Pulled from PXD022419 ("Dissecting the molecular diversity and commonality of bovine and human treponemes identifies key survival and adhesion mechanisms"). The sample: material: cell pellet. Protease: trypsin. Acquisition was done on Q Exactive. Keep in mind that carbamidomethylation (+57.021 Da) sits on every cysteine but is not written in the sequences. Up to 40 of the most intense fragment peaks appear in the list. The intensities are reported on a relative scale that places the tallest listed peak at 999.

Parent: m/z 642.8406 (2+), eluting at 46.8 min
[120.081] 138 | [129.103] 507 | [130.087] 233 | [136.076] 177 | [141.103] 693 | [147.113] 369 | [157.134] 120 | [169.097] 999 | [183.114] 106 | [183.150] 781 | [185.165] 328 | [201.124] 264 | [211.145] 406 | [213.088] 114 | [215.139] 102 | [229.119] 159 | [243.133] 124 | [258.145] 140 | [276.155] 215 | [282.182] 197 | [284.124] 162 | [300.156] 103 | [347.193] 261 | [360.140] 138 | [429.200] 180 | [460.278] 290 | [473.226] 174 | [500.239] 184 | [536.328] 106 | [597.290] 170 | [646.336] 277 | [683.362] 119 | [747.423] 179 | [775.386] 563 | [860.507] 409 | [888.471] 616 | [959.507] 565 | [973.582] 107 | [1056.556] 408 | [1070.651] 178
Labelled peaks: 147.113 (y1 +K) | 276.155 (y2 +E) | 347.193 (y3 +A) | 460.278 (y4 +L) | 646.336 (y6 +AD) | 775.386 (y7 +E) | 888.471 (y8 +L) | 959.507 (y9 +A) | 1056.556 (y10 +P) | 229.119 (b2 +ID) | 129.103 (y1-H2O) | 130.087 (y1-NH3) | 258.145 (y2-H2O) | 201.124 (a2) | 282.182 (internal-PAL) | 284.124 (internal-DPA) | 300.156 (internal-ADL) | 429.200 (internal-LEAD) | 597.290 (internal-PALEAD)
First choice: IDPALEADLAEK, 0.99
Molecular formula: C56H93N13O21 | Theoretical neutral mass: 1283.6609 Da | Error: +4.5 ppm | Matched intensity: 50% | Backbone bonds with an ion: 9 of 11 | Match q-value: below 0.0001